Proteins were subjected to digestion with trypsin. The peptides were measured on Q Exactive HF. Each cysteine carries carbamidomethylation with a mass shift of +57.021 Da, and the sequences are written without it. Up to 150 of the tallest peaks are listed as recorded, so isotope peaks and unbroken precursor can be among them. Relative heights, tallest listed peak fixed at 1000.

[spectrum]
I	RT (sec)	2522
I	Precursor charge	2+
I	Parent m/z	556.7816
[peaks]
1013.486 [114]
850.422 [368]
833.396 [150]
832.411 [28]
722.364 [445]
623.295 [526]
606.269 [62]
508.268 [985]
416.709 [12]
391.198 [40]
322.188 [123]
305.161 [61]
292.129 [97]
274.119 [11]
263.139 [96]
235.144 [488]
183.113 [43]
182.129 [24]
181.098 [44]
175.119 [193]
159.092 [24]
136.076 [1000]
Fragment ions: 136.076 (imm(Y)) | 508.268 (y3) | 623.295 (y4) | 235.144 (a2) | 722.364 (y5) | 850.422 (y6) | 175.119 (y1) | 833.396 (y6-NH3) | 322.188 (y2) | 1013.486 (y7) | 292.129 (internal-YQ) | 263.139 (b2) | 606.269 (y4-NH3) | 305.161 (y2-NH3) | 391.198 (b3) | 159.092 (imm(W))
Top hit: VYQVN(+0.98)WFR
Match probability: 0.99
Runners-up: none close
Modified residues: deamidation on N5
Calculated monoisotopic mass: 1111.5451 Da
Precursor mass error: +3.2 ppm
Explained intensity: 97%
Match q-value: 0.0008
Order not shown by the fragments: none